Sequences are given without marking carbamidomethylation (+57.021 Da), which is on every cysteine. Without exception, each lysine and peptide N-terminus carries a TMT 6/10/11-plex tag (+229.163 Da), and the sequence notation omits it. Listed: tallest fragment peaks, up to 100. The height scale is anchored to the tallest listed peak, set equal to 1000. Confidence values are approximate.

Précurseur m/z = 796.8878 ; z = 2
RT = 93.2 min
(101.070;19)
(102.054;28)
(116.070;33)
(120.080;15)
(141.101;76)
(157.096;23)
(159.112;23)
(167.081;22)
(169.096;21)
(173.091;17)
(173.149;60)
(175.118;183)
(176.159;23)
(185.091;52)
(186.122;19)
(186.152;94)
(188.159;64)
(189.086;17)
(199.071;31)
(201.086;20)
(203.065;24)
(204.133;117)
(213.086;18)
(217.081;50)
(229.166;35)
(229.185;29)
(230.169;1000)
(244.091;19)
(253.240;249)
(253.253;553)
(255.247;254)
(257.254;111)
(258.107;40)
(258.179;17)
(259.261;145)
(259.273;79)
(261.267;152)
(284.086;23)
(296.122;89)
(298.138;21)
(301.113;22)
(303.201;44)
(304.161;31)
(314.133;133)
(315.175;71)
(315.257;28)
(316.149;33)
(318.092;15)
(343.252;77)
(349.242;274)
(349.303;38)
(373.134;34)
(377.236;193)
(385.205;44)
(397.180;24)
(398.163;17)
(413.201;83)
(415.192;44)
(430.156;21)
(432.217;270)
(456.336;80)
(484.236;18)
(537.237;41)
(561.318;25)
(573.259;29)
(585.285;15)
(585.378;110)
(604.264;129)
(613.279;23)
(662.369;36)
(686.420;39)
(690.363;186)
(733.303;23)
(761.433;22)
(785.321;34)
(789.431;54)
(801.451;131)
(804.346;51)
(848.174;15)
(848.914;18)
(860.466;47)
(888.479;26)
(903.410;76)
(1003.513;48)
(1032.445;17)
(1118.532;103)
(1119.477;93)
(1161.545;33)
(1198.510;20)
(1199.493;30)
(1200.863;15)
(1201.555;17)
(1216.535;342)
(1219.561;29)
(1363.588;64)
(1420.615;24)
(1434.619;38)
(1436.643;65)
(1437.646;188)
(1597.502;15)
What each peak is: 101.070 = imm(Q); 102.054 = imm(E); 120.080 = imm(F); 175.118 = y1; 230.169 = intact tag; 258.107 = internal AEG; 296.122 = internal PSE-H2O; 298.138 = internal SEV-H2O; 301.113 = internal GDQ; 304.161 = y2; 314.133 = internal PSE; 316.149 = internal SEV; 349.242 = a1; 373.134 = internal DQE; 377.236 = b1; 413.201 = internal PSEV; 415.192 = y3-NH3; 430.156 = internal EGDQ; 432.217 = y3; 484.236 = internal PSEVA; 561.318 = b3; 604.264 = y5; 613.279 = internal PSEVAE; 662.369 = a4; 690.363 = b4; 733.303 = y6; 761.433 = a5; 789.431 = b5; 804.346 = y7; 860.466 = b6; 903.410 = y8; 1032.445 = y9; 1119.477 = y10; 1161.545 = b9; 1198.510 = y11-H2O; 1199.493 = y11-NH3; 1216.535 = y11
Shortlist:
#1 FPSEVAEGDQER (confident, 99%)
Modified residues: only the fixed ones; Formula: C65[13C]4H106N17[15N]O25; Theoretical neutral mass: 1591.7681 Da; Backbone bonds with an ion: 10 of 11; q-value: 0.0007; Source protein: Pericentriolar material 1 protein (MGAL_10B075933, A0A8B6DK06); Position in protein: 776-787; Species: Mytilus galloprovincialis

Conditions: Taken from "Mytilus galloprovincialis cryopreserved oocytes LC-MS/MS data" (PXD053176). The origin of the sample is Mytilus galloprovincialis. Sample conditions: material: oocytes; multiplexed conditions: seawater control, DMSO 1.5 M, ethylene glycol 1.5 M, each cryoprotectant with flash freezing or monitored slow freezing; fraction: 1. Peptides were generated by digestion with trypsin. Note that the instrument was LTQ Orbitrap Elite.